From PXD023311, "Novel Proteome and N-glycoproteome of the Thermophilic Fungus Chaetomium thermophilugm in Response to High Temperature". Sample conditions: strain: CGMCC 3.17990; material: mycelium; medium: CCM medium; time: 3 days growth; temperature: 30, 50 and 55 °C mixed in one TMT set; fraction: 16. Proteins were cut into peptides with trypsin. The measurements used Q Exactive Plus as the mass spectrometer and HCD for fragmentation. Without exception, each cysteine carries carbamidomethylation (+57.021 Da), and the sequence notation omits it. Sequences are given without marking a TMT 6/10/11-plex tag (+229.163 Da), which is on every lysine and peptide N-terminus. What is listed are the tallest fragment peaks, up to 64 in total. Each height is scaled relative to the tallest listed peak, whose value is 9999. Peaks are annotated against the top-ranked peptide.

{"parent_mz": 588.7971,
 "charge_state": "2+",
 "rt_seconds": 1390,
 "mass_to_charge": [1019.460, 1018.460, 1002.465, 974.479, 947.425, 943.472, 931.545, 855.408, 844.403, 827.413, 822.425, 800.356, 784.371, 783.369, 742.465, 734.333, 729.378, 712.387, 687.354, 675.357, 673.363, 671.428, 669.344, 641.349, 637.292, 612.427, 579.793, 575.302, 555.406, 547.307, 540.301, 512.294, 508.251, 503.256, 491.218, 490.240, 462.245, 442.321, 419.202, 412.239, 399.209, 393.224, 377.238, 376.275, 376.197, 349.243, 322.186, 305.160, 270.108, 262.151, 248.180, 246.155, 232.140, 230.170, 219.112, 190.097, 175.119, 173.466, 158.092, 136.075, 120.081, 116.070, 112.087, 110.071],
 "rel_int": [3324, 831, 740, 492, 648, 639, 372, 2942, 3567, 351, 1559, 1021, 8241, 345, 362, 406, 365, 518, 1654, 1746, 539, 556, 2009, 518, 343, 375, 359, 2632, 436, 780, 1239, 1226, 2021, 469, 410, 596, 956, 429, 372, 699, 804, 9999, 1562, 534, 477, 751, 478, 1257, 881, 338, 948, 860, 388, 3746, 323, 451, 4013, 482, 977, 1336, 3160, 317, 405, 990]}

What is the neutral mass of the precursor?
With 1.00728 as the proton mass, (m/z − 1.00728) × 2 = 1175.580 Da.

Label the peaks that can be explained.
112.09 (imm(R-NH3)), 120.08 (imm(F)), 136.08 (imm(Y)), 158.09 (y1-NH3), 175.12 (y1), 219.11 (AF internal), 230.17 (cleaved tag), 305.16 (y2-NH3), 322.19 (y2), 349.24 (a1), 376.20 (y3-NH3), 377.24 (b1), 393.22 (y3), 490.24 (y4-H2O), 508.25 (y4), 540.30 (b2), 579.79 (precursor-H2O++), 637.29 (y5), 641.35 (a3), 669.34 (b3), 784.37 (b4), 800.36 (y6), 827.41 (a5), 855.41 (b5)

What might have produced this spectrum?
  FYEN(deam)AFR: 99%

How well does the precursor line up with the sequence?
From the calculated m/z, 588.7980, an error of -1.5 ppm follows.

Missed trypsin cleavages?
No site was missed.

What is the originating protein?
Methyltransferase-like protein (CTHT_0004390, G0RZV9, Chaetomium thermophilum), residues 195 to 201.